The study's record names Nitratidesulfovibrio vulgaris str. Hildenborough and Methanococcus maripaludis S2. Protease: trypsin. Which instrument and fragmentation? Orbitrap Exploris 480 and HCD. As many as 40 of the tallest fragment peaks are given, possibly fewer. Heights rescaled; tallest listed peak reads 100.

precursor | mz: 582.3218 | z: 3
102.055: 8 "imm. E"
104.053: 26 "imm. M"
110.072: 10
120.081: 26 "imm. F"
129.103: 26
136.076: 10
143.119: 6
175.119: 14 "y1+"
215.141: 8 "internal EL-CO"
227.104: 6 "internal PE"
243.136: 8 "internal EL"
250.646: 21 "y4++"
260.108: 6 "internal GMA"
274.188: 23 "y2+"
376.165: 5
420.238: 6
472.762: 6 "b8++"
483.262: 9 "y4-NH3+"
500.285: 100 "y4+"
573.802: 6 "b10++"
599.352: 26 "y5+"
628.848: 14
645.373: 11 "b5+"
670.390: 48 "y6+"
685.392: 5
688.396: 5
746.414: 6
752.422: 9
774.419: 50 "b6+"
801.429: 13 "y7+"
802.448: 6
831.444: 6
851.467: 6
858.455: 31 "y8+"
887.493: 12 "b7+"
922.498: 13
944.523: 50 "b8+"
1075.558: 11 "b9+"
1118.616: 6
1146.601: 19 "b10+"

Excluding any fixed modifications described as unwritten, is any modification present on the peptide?
The answer is no.

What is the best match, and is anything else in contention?
IRDLFELGMAVPEVR 99%

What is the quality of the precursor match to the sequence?
Calculated m/z: 582.3187; error: +5.4 ppm.